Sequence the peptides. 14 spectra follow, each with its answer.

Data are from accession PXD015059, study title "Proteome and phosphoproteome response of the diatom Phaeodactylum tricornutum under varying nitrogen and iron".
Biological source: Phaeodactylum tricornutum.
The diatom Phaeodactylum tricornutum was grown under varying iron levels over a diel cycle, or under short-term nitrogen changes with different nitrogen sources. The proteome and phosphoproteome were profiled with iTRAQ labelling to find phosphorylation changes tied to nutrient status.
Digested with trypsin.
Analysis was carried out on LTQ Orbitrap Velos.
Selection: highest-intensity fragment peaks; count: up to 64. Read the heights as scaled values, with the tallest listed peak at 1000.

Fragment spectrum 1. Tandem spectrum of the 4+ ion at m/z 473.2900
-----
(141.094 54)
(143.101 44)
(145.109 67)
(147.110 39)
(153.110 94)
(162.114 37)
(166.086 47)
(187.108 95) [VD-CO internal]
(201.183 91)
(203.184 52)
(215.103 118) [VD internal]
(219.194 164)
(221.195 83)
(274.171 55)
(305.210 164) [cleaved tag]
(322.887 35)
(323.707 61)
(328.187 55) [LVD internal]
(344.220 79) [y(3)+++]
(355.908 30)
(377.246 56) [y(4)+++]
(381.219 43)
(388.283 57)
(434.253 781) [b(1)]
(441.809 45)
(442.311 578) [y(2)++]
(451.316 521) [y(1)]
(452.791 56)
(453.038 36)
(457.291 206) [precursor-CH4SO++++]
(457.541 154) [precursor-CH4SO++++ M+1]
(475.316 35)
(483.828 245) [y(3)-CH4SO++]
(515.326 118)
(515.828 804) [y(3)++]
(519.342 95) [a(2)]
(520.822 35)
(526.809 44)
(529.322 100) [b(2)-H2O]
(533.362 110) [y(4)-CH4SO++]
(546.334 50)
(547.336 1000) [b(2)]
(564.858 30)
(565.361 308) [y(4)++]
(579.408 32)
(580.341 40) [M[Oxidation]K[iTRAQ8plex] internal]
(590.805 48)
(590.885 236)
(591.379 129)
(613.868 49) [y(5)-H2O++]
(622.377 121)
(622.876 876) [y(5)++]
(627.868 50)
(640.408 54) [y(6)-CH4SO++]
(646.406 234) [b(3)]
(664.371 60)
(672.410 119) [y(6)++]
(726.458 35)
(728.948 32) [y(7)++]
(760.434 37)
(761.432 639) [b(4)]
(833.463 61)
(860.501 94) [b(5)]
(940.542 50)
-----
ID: [iTRAQ8plex]-ELVDVM[Oxidation]K[iTRAQ8plex]K[iTRAQ8plex] (confidence 99%)
Mods: an iTRAQ 8-plex tag on the N-terminus, oxidation on M6, an iTRAQ 8-plex tag on K7 and an iTRAQ 8-plex tag on K8
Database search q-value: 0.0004
Protein's organism: Phaeodactylum tricornutum

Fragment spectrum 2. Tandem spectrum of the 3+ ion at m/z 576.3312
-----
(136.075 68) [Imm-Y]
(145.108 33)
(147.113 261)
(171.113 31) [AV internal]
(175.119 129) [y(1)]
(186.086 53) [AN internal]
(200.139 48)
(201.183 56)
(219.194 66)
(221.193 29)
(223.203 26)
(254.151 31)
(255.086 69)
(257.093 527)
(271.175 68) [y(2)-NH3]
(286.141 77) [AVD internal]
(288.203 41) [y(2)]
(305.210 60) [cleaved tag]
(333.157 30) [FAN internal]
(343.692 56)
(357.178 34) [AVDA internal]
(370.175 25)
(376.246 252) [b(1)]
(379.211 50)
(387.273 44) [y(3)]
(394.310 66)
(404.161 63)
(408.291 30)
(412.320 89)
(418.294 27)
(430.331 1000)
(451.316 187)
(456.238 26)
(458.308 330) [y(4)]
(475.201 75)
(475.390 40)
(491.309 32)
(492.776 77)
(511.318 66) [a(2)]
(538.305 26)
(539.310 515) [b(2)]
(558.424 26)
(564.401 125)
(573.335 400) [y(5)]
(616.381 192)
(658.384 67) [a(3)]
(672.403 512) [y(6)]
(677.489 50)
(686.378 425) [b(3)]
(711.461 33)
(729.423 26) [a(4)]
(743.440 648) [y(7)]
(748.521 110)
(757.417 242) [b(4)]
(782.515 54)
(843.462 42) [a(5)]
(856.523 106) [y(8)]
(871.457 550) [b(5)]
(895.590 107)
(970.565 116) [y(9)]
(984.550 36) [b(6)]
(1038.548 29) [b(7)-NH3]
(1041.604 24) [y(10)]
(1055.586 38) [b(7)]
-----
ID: [iTRAQ8plex]-AYFANLAVDAVLR (confidence 99%)
Mods: an iTRAQ 8-plex tag on the N-terminus
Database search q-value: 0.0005
Protein's organism: Phaeodactylum tricornutum

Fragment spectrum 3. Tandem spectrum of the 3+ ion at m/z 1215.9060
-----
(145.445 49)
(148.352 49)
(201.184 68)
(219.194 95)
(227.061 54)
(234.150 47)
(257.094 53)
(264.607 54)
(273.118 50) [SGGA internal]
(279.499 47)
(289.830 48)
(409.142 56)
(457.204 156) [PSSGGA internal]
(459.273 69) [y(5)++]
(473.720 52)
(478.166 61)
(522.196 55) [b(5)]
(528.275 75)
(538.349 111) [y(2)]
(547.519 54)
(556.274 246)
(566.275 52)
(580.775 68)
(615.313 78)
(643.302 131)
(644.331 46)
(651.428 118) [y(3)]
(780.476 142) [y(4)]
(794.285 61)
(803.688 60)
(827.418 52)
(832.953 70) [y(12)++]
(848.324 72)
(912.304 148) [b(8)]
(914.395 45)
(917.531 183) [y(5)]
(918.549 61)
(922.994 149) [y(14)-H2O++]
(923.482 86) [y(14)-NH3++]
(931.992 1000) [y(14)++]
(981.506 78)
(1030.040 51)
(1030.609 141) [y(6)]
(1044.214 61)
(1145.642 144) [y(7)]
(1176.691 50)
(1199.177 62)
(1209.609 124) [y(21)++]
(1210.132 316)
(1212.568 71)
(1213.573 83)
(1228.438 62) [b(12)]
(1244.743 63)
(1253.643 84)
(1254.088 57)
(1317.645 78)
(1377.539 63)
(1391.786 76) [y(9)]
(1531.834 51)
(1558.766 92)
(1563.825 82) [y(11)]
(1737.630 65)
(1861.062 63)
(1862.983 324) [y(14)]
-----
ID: [Acetyl]-ASSM[Oxidation]SM[Oxidation]NETGASPSSGGAVPTTGDFVDLHELSK[iTRAQ8plex] (confidence 90%)
Mods: acetylation on the N-terminus, oxidation on M4, oxidation on M6 and an iTRAQ 8-plex tag on K33
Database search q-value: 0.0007
Protein's organism: Phaeodactylum tricornutum

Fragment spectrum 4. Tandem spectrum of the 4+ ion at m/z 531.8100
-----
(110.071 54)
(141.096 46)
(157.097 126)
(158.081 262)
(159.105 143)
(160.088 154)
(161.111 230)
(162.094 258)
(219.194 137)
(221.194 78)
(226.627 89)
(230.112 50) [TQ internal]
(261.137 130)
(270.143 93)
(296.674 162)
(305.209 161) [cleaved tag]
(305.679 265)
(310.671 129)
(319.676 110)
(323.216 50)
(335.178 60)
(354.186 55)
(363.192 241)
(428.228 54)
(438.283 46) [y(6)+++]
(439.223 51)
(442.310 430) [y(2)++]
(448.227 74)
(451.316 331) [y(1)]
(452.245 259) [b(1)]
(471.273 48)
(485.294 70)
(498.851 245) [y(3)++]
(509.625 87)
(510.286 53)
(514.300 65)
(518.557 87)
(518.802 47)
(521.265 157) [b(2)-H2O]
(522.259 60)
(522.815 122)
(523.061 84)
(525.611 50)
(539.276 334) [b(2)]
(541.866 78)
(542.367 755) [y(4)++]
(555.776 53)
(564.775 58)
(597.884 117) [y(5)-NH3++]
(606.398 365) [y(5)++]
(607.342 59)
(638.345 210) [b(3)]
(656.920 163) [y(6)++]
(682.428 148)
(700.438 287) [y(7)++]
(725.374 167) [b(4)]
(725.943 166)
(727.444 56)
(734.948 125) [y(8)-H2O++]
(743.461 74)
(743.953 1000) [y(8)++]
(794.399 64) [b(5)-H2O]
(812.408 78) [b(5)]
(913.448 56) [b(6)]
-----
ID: [iTRAQ8plex]-M[Oxidation]SVSSTQSLK[iTRAQ8plex]K[iTRAQ8plex] (confidence 90%)
Mods: an iTRAQ 8-plex tag on the N-terminus, oxidation on M1, an iTRAQ 8-plex tag on K10 and an iTRAQ 8-plex tag on K11
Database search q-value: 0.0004
Protein's organism: Phaeodactylum tricornutum

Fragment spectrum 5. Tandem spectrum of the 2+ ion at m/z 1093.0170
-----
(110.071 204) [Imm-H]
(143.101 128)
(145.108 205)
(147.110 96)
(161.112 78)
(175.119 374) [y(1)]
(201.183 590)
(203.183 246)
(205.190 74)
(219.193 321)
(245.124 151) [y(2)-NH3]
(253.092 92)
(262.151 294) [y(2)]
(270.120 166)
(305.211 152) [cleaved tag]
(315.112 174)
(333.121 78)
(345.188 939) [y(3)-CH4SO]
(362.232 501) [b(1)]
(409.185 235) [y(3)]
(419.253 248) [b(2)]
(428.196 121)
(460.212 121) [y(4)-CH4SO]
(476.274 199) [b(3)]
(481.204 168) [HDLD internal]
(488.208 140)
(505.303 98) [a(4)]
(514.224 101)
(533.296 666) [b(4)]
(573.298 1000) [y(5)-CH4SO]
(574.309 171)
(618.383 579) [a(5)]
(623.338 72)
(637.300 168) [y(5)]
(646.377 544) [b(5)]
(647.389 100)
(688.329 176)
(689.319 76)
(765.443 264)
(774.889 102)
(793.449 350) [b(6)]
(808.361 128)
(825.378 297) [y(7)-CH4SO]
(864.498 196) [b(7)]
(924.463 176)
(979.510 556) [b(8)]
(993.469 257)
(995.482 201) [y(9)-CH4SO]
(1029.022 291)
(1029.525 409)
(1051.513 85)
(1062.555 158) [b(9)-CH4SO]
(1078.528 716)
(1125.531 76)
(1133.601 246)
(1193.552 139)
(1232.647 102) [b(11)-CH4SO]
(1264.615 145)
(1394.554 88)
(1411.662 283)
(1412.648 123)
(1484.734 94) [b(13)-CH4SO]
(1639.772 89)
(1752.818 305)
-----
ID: [iTRAQ8plex]-GGGGIFADM[Oxidation]AVHDLDM[Oxidation]SR (confidence 99%)
Mods: an iTRAQ 8-plex tag on the N-terminus, oxidation on M9 and oxidation on M16
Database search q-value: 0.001
Protein's organism: Phaeodactylum tricornutum

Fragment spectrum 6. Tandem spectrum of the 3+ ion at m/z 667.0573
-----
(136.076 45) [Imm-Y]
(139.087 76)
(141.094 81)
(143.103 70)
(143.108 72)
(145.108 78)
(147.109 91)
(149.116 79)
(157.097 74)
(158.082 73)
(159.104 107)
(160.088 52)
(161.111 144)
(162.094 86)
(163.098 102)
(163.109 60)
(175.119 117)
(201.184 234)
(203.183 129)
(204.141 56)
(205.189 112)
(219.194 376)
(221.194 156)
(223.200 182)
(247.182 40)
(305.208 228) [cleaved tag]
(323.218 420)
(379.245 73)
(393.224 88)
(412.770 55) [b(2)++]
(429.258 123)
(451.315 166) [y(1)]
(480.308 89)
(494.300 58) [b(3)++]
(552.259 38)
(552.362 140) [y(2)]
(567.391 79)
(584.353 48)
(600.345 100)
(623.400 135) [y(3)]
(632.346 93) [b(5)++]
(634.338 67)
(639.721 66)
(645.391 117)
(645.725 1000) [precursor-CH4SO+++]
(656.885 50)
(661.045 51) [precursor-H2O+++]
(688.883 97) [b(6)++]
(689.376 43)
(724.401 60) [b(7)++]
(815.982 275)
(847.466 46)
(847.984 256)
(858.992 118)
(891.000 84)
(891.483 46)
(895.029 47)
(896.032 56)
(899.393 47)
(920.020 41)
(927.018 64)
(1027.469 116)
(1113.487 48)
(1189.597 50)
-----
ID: [iTRAQ8plex]-SK[iTRAQ8plex]YM[Oxidation]ELATK[iTRAQ8plex] (confidence 90%)
Mods: an iTRAQ 8-plex tag on the N-terminus, an iTRAQ 8-plex tag on K2, oxidation on M4 and an iTRAQ 8-plex tag on K9
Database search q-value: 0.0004
Protein's organism: Phaeodactylum tricornutum

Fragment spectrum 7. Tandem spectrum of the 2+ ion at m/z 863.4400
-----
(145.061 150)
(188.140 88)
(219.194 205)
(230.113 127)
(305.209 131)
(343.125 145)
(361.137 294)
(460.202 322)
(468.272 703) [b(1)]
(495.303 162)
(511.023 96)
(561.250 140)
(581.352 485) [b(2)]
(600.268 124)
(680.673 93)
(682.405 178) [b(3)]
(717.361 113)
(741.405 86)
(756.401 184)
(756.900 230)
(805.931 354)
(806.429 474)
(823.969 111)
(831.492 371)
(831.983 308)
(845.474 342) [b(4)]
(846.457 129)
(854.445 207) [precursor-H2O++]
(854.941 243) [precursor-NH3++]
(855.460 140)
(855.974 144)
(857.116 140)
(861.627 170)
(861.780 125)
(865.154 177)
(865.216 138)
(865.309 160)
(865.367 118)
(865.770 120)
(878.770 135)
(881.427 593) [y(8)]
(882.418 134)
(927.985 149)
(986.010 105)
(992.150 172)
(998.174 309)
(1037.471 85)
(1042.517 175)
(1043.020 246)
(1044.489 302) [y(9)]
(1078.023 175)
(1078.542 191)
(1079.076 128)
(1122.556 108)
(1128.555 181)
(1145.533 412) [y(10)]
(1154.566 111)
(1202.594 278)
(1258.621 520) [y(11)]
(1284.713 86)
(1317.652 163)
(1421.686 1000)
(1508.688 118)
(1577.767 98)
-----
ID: [iTRAQ8plex]-YLTYPFYAGGNR (confidence 90%)
Mods: an iTRAQ 8-plex tag on the N-terminus
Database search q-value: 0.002
Protein's organism: Phaeodactylum tricornutum

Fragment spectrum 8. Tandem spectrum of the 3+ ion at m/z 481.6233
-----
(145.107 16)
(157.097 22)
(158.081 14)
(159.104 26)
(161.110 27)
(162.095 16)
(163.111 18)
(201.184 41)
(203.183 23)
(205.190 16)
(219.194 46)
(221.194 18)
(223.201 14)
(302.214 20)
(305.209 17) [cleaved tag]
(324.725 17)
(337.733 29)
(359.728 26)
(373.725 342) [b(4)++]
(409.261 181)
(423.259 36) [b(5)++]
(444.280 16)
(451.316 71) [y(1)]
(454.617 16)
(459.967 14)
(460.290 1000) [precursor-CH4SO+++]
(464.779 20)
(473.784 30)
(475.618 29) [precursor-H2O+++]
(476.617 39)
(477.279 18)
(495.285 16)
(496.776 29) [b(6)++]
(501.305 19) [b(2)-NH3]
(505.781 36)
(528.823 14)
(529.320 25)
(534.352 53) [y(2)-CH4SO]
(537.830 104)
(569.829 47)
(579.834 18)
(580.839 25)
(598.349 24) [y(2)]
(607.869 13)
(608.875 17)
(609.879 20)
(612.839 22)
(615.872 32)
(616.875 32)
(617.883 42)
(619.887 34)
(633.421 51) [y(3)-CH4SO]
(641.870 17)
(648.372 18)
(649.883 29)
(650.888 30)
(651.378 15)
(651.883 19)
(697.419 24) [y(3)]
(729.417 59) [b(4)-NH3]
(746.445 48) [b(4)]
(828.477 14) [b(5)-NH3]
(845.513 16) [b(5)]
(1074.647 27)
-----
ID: [iTRAQ8plex]-RGLDVM[Oxidation]K[iTRAQ8plex] (confidence 90%)
Mods: an iTRAQ 8-plex tag on the N-terminus, oxidation on M6 and an iTRAQ 8-plex tag on K7
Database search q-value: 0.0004
Protein's organism: Phaeodactylum tricornutum

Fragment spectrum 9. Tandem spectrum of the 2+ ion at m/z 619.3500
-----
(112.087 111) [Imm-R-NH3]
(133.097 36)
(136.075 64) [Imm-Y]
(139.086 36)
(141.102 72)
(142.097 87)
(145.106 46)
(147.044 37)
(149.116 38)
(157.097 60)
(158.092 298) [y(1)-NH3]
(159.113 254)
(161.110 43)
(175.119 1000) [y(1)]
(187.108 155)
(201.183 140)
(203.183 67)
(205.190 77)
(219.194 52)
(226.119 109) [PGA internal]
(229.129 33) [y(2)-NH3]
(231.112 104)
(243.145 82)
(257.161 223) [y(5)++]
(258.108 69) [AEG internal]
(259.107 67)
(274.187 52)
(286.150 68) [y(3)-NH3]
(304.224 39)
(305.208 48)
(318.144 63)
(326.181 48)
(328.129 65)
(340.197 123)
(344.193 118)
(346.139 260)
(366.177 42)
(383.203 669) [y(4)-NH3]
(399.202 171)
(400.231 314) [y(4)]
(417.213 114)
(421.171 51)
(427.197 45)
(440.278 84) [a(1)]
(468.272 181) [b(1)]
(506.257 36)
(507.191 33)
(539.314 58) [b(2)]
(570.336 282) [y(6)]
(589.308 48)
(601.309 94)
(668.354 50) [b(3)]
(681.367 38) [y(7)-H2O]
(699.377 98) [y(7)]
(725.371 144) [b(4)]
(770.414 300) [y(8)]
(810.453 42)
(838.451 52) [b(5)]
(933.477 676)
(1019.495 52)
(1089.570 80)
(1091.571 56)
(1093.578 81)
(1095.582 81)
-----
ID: [iTRAQ8plex]-YAEGLPGAR (confidence 90%)
Mods: an iTRAQ 8-plex tag on the N-terminus
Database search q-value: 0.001
Protein's organism: Phaeodactylum tricornutum

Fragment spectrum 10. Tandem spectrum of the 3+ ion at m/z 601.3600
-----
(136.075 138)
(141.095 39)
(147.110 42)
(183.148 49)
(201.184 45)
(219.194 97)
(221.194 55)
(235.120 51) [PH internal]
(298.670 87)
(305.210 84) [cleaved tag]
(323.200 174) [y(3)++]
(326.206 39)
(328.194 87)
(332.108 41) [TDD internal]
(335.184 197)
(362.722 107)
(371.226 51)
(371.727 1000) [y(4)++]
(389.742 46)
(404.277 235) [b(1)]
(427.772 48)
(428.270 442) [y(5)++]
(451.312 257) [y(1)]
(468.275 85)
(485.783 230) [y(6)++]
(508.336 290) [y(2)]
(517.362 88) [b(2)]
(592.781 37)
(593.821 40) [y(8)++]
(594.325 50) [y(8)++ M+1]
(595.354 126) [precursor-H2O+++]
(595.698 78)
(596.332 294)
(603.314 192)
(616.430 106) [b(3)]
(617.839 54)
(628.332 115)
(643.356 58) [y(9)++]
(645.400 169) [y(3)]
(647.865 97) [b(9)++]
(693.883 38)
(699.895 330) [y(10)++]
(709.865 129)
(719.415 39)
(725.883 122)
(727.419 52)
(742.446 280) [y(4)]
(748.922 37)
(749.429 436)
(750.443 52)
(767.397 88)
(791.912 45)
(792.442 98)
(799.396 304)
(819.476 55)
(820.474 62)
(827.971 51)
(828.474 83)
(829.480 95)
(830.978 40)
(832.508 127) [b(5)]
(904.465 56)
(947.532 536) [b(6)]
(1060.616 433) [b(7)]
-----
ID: [iTRAQ8plex]-VIVTDDLPHGK[iTRAQ8plex] (confidence 99%)
Mods: an iTRAQ 8-plex tag on the N-terminus and an iTRAQ 8-plex tag on K11
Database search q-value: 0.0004
Protein's organism: Phaeodactylum tricornutum

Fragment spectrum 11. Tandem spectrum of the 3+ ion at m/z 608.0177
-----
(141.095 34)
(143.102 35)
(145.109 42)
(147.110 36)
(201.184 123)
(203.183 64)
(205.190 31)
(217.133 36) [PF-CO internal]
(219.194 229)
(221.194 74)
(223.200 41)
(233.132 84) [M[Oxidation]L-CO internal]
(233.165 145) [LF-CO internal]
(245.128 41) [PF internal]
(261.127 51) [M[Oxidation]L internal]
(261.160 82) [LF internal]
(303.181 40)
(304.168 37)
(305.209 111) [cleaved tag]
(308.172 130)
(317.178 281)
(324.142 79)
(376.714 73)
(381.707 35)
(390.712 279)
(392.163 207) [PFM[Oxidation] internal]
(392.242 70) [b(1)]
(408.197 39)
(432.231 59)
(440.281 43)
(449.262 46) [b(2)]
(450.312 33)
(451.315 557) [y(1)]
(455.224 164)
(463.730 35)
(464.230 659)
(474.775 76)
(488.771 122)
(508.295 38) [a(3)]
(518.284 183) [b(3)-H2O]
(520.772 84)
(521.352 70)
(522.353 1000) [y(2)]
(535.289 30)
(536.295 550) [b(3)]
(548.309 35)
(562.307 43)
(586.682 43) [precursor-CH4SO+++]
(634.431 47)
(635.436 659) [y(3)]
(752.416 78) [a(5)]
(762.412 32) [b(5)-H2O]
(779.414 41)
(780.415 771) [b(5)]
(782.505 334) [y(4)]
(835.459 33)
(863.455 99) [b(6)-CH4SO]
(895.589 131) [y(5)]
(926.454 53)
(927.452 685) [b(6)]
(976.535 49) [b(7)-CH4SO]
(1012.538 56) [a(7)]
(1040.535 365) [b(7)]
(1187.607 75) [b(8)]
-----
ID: [iTRAQ8plex]-SGSPFM[Oxidation]LFLAK[iTRAQ8plex] (confidence 99%)
Mods: an iTRAQ 8-plex tag on the N-terminus, oxidation on M6 and an iTRAQ 8-plex tag on K11
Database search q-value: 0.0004
Protein's organism: Phaeodactylum tricornutum

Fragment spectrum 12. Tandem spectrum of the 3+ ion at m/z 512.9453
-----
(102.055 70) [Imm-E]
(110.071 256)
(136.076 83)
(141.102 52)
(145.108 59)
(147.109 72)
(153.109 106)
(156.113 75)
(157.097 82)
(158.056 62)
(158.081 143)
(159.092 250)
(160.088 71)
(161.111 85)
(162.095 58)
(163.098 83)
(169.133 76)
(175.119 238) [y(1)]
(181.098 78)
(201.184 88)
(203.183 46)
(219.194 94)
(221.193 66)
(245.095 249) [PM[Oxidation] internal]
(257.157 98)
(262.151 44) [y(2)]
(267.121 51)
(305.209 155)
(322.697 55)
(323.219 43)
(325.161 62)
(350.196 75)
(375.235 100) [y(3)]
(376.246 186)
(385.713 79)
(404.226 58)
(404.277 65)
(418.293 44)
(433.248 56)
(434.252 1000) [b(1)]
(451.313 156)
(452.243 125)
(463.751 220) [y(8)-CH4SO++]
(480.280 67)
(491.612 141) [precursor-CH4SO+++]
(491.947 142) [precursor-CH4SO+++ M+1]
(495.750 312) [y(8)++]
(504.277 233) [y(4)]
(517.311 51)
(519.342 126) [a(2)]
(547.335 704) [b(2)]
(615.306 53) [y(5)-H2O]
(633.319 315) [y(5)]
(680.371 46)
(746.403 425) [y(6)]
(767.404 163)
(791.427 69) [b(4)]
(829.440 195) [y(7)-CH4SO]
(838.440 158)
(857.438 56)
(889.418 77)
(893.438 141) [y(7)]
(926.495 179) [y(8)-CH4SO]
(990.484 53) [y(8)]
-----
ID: [iTRAQ8plex]-EIPM[Oxidation]LEEISR (confidence 99%)
Mods: an iTRAQ 8-plex tag on the N-terminus and oxidation on M4
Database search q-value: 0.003
Protein's organism: Phaeodactylum tricornutum

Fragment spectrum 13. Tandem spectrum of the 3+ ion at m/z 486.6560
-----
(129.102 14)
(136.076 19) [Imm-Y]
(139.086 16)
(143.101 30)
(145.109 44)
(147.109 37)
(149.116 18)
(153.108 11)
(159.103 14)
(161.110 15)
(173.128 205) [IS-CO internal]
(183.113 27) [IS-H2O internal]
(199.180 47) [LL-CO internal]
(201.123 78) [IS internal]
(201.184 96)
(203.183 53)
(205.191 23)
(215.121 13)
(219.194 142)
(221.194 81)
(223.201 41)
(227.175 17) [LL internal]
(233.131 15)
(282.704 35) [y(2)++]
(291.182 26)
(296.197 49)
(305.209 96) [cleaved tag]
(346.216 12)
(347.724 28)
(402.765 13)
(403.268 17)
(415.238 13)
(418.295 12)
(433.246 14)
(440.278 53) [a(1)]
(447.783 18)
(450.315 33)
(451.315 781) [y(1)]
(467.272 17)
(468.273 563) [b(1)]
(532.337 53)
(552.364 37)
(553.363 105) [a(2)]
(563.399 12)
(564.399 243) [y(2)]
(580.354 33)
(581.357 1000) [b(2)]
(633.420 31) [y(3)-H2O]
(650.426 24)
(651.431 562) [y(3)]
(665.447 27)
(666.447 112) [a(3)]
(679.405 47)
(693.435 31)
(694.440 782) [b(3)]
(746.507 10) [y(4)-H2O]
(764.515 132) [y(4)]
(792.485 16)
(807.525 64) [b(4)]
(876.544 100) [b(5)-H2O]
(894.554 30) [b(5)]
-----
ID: [iTRAQ8plex]-YLLISLK[iTRAQ8plex] (confidence 99%)
Mods: an iTRAQ 8-plex tag on the N-terminus and an iTRAQ 8-plex tag on K7
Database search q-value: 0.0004
Protein's organism: Phaeodactylum tricornutum

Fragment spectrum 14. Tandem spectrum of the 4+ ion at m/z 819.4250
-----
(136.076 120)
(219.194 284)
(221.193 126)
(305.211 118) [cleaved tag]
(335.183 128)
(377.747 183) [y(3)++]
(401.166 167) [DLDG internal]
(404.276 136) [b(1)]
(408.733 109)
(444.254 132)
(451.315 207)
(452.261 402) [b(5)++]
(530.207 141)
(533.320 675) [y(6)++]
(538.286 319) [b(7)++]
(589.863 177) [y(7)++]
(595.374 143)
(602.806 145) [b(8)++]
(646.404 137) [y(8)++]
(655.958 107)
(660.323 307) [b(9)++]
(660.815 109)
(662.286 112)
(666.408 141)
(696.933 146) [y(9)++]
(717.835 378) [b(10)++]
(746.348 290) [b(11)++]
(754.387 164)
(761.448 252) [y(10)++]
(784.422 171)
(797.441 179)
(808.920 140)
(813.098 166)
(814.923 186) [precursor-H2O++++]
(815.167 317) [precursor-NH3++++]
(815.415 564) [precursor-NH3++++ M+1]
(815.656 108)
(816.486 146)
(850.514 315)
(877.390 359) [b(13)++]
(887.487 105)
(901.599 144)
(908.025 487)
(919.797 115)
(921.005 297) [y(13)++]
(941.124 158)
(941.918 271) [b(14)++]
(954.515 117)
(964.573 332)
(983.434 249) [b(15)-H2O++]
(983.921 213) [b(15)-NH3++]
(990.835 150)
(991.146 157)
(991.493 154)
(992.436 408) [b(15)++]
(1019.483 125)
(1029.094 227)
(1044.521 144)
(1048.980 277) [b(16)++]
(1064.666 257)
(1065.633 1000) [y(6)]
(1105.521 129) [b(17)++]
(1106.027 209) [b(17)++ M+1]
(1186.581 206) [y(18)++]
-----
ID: [iTRAQ8plex]-VRDLDGDEDDGFDETLIPVDFK[iTRAQ8plex]R (confidence 99%)
Mods: an iTRAQ 8-plex tag on the N-terminus and an iTRAQ 8-plex tag on K22
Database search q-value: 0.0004
Protein's organism: Phaeodactylum tricornutum